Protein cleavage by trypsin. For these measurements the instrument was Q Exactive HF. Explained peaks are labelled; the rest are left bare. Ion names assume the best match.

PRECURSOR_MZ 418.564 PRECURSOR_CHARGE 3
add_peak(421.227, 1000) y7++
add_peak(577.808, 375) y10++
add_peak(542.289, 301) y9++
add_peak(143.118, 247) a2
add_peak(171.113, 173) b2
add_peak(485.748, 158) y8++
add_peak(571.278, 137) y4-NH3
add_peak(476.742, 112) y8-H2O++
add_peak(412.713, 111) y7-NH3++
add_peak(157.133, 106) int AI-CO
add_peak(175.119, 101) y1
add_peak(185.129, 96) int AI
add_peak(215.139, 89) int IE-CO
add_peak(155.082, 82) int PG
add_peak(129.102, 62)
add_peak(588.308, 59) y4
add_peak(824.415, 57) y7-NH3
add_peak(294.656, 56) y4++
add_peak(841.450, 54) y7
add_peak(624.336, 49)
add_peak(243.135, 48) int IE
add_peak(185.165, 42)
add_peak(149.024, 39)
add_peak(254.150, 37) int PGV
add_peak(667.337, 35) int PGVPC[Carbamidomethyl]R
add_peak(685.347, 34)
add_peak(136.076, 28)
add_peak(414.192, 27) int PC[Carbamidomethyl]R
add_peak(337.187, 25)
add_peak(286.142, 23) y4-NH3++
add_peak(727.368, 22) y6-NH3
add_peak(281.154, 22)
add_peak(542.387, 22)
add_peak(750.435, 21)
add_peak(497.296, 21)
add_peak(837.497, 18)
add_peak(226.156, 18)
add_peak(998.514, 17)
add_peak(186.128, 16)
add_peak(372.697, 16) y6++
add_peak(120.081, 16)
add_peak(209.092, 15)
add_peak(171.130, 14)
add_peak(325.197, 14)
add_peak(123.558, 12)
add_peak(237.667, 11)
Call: VAIEPGVPC[Carbamidomethyl]RR - highly likely, 95%
Theoretical neutral mass: 1252.6710 Da; Intensity explained: 87%; Backbone bonds with an ion: 7 of 10